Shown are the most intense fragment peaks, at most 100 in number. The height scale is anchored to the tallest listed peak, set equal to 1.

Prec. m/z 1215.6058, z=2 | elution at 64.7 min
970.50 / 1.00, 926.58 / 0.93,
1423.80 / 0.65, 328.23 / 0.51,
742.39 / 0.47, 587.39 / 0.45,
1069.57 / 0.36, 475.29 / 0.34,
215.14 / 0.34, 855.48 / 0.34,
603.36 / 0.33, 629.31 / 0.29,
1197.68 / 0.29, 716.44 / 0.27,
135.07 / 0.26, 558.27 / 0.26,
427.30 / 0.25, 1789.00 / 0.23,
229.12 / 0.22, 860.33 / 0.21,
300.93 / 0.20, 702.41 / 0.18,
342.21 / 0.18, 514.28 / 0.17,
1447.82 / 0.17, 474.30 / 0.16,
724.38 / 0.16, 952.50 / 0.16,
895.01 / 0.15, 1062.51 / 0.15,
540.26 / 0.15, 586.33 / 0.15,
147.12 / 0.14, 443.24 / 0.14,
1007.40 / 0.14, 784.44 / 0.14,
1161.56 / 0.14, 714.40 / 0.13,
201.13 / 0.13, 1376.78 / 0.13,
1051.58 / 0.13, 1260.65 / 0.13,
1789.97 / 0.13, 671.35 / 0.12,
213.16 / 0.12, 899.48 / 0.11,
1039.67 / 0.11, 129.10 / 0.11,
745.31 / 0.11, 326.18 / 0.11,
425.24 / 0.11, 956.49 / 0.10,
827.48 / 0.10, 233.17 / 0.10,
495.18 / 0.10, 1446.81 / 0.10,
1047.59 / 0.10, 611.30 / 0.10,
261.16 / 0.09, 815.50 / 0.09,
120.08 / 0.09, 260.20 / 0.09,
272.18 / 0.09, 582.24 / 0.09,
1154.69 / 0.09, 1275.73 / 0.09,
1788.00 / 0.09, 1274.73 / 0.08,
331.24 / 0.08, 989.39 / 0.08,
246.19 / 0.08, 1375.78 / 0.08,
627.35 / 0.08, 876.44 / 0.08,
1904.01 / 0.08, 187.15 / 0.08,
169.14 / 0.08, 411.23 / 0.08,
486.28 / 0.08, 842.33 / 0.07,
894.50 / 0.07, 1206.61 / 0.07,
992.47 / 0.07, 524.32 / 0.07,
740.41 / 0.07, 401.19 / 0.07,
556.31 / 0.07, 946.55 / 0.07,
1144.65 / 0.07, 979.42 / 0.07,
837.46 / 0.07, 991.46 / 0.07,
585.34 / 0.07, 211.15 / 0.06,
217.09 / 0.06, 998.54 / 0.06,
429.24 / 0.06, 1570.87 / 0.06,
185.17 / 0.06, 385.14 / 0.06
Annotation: y1 (147.12), y2 (260.20), y3 (331.24), y5 (475.29), y6 (603.36), y7 (716.44), y9 (926.58), y10 (1039.67), y11 (1154.69), y14 (1423.80), y15 (1570.87), b5 (582.24), b6 (745.31), b7 (860.33), b8 (1007.40), y1-H2O (129.10), y6-H2O (585.34), y6-NH3 (586.33), b7-H2O (842.33), b8-H2O (989.39), parent-H2O²⁺ (1206.61), internal-DIP (326.18), internal-PGDD (385.14), internal-SEYD (495.18), imm F (120.08)
Putative peptide: DLLSEYDFPGDDIPIIQGSALK plus an aluminium ion in place of three protons (+23.958 Da), site not determined
Reliability: probable
Protein: Elongation factor Tu (tuf, A0A1D2KGU1)
Protein's organism: Brochothrix thermosphacta

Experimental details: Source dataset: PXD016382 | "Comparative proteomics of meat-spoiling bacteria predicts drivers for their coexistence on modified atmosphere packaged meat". Sample details: material: bacterial cells; medium: meat simulation medium; time: exponential growth phase. The digesting enzyme was trypsin. MS2 spectra: HCD, acquired on Q Exactive HF-X.